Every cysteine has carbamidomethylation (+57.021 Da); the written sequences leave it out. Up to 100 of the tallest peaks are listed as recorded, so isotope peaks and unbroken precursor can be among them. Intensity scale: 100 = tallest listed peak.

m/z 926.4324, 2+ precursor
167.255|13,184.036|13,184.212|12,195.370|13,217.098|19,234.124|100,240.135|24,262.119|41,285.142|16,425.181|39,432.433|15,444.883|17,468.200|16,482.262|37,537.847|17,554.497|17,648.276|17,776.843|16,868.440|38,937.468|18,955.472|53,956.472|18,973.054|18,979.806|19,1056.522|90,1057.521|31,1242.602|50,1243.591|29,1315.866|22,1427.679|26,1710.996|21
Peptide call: NFYGQWTSGLTDAYTK (90%)
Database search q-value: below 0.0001; Organism: Flavobacterium johnsoniae; Neutral mass: 1850.850 Da; Residues the ladder does not order: N1-F2, G4-Q5, G9-D12, A13-K16
Peak assignments: 482.262 (y4), 868.440 (y8), 955.472 (y9), 1056.522 (y10), 1242.602 (y11), 1427.679 (y13), 262.119 (b2), 425.181 (b3), 937.468 (y9-H2O), 234.124 (a2), 956.472 (y9 iso1), 1057.521 (y10 iso1)

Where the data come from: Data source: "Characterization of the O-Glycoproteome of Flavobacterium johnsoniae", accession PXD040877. In terms of species, the sample is from Flavobacterium johnsoniae UW101. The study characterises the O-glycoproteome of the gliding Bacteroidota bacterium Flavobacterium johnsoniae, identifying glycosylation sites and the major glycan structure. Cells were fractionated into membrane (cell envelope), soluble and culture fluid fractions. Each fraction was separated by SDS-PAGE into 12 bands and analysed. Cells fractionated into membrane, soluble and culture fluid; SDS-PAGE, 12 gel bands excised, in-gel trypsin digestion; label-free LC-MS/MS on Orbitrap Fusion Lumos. Sample conditions: strain: UW101; extract: SDS-PAGE gel bands, trypsin digest. Cleaved with trypsin. MS/MS acquired on Orbitrap Fusion Lumos.